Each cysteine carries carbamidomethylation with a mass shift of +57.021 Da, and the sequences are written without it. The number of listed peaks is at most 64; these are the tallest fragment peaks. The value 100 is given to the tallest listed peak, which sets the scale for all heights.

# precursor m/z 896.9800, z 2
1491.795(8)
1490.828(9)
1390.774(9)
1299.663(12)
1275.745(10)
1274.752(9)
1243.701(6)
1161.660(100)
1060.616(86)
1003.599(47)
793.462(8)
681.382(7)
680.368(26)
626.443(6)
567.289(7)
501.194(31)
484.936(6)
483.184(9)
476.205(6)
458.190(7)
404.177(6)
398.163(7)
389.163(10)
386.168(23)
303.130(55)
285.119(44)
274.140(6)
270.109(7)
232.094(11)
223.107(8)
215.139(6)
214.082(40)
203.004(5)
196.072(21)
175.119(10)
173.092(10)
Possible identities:
1) [Carbamyl]-STATDITGPIILQTYR, 0.99
PTMs: carbamylation on the N-terminus; Formula: C78H129N21O27; Calculated mass: 1791.9367 Da; Mass error: +4.9 ppm; Bond coverage: 11 of 15; Measured neutral mass: 1791.945 Da
Ions assigned: y_10 1161.660; y_9 1060.616; b_3 303.130; y_8 1003.599; b_3-H2O 285.119; b_2-H2O 214.082; b_5-H2O 501.194; y_5 680.368; b_4-H2O 386.168; b_2 232.094; int. TA 173.092; y_1 175.119; y_11+i 1275.745; y_11 1274.752; y_13 1490.828; y_6 793.462; y_4 567.289; int. TAT 274.140; b_4 404.177; int. IT 215.139

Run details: In terms of species, the sample is from Homo sapiens. Conditions of this sample: material: lung tissue; clinical group: lung squamous cell carcinoma tumor; method: label-free LC-MS/MS, Q Exactive, basic reversed-phase fractionation; fraction: bRPLC fraction 01. Enzyme used for proteolysis: trypsin. Fragmentation technique: HCD.